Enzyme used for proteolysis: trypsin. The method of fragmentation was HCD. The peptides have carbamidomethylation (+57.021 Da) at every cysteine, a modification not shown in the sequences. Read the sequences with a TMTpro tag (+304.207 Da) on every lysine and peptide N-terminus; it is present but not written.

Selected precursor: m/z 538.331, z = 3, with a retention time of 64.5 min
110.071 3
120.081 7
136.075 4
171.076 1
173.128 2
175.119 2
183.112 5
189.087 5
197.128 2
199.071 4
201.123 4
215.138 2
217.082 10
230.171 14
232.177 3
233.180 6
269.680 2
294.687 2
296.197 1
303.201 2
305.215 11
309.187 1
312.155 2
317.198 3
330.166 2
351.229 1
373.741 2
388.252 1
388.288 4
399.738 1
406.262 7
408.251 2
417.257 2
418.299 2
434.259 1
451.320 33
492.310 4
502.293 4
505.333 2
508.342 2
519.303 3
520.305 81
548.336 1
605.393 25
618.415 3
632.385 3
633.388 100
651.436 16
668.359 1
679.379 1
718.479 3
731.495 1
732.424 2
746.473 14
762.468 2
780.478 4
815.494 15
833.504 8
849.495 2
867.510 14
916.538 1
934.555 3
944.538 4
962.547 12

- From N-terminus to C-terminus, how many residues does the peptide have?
  Length: 9 residues.

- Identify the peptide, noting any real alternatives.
  TNIISELSK, probability 99%

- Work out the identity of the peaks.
  451.320 = y1; 269.680 = y2(2+); 651.436 = y3; 780.478 = y4; 867.510 = y5; 434.259 = y5(2+); 406.262 = b1; 520.305 = b2; 633.388 = b3; 746.473 = b4; 833.504 = b5; 962.547 = b6; 762.468 = y4-H2O; 849.495 = y5-H2O; 502.293 = b2-H2O; 815.494 = b5-H2O; 944.538 = b6-H2O; 492.310 = a2; 605.393 = a3; 718.479 = a4; 934.555 = a6; 173.128 = internal IS-CO; 183.112 = internal IS-H2O; 189.087 = internal SE-CO; 199.071 = internal SE-H2O; 201.123 = internal IS; 217.082 = internal SE; 312.155 = internal ISE-H2O; 330.166 = internal ISE; 305.215 = whole tag